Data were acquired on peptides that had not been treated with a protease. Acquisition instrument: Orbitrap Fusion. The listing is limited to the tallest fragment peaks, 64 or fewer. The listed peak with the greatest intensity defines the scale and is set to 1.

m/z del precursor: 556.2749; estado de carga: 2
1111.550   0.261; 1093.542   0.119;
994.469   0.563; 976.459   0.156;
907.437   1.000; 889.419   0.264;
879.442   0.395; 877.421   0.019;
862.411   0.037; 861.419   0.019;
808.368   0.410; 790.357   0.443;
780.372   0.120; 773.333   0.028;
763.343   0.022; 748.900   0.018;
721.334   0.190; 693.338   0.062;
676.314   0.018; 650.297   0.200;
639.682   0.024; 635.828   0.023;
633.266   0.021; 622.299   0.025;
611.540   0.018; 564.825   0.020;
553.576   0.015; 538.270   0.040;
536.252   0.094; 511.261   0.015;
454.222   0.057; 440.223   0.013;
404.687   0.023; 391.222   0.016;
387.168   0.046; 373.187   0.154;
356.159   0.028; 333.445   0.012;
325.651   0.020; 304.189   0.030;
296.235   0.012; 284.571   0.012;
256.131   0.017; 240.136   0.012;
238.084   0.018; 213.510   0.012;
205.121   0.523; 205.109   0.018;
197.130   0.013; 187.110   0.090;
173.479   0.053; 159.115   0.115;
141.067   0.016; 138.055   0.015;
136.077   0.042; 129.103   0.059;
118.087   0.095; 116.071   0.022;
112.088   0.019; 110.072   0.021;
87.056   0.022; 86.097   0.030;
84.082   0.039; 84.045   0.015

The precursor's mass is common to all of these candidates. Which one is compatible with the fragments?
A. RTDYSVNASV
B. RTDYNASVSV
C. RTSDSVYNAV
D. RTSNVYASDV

B, i.e. RTDYNASVSV. Matched b and y ion counts: 7 for A, 14 for B, 2 for C and 4 for D.

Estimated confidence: high, 99%
Peak labels: 87.056 -> immonium N | 112.088 -> immonium R-NH3 | 118.087 -> y1 | 136.077 -> immonium Y | 187.110 -> y2-H2O | 205.121 -> y2 | 304.189 -> y3 | 325.651 -> b5++ | 356.159 -> b3-NH3 | 373.187 -> b3 | 391.222 -> y4 | 404.687 -> b7++ | 454.222 -> b8++ | 536.252 -> b4 | 622.299 -> a5 | 633.266 -> b5-NH3 | 650.297 -> b5 | 693.338 -> a6 | 721.334 -> b6 | 780.372 -> a7 | 790.357 -> b7-H2O | 808.368 -> b7 | 879.442 -> a8 | 889.419 -> b8-H2O | 907.437 -> b8 | 976.459 -> b9-H2O | 994.469 -> b9 | 1111.550 -> parent